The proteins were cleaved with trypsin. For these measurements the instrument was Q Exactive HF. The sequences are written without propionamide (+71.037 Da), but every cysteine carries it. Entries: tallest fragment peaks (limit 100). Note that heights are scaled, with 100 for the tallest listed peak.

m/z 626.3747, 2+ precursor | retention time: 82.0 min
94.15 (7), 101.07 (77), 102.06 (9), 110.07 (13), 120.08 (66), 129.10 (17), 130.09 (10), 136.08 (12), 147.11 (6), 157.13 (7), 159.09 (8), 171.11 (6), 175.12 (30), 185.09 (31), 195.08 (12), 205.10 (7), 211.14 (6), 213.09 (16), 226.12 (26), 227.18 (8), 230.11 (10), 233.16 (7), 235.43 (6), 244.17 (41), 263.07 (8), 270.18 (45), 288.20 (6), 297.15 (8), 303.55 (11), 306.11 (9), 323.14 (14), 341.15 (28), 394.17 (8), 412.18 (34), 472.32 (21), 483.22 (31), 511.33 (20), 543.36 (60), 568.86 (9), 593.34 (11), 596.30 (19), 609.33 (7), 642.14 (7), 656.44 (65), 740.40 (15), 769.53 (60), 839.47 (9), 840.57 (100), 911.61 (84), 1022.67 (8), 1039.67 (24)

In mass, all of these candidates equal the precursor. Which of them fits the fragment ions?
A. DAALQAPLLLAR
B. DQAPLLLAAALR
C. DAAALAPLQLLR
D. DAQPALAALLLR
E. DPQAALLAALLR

Choice E (DPQAALLAALLR).

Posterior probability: 99%
Explained peaks:
ion	m/z
y1	175.12
y2	288.20
y4	472.32
y5	543.36
y6	656.44
y7	769.53
y8	840.57
y9	911.61
y10	1039.67
y11++	568.86
b2	213.09
b3	341.15
b4	412.18
b5	483.22
b6	596.30
b2-H2O	195.08
b3-H2O	323.14
b4-H2O	394.17
a2	185.09
int(PQ)	226.12
int(LL)	227.18
int(PQA)	297.15
Q immonium	101.07